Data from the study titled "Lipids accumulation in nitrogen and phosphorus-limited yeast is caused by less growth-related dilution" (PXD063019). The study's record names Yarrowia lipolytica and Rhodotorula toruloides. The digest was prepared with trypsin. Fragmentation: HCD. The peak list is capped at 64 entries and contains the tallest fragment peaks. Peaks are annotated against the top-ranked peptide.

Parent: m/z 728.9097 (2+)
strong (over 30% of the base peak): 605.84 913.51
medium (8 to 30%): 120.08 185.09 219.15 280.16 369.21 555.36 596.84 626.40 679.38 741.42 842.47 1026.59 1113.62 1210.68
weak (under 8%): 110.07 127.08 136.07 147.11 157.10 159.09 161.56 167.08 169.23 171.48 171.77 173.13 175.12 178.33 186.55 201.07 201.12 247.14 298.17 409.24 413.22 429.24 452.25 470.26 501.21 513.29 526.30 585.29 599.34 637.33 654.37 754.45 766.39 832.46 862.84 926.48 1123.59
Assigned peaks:
y12²⁺	605.84
y9	913.51
y8	842.47
y12	1210.68
y6	626.40
y12-H2O²⁺	596.84
y7	741.42
a2	219.15
y11	1113.62
internal-PSI-H2O	280.16
y13²⁺	679.38
y10	1026.59
y5	555.36
internal-PS	185.09
immonium F	120.08
internal-PSIA	369.21
internal-PSI	298.17
b2	247.14
internal-PSIATD	585.29
internal-PS-H2O	167.08
b4-H2O	413.22
b5-H2O	526.30
y1	175.12
internal-SI	201.12
internal-PS-CO	157.10
internal-SI-CO	173.13
Sequence: VFPSIATDAPVLAR
Confidence in the match: almost certain
Not ruled out: none in contention
Mass error: -2.5 ppm; Intensity explained: 87%; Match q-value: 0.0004; Source protein: BY PROTMAP: gi|342320983|gb|EGU12921.1| putative Nucleoside-diphosphate-sugar epimerase [Rhodotorula glutinis ATCC 204091] (FGENESH: predicted gene_5.413, A0A0K3CEL5); Location: 204-217; Observed mass: 1455.805 Da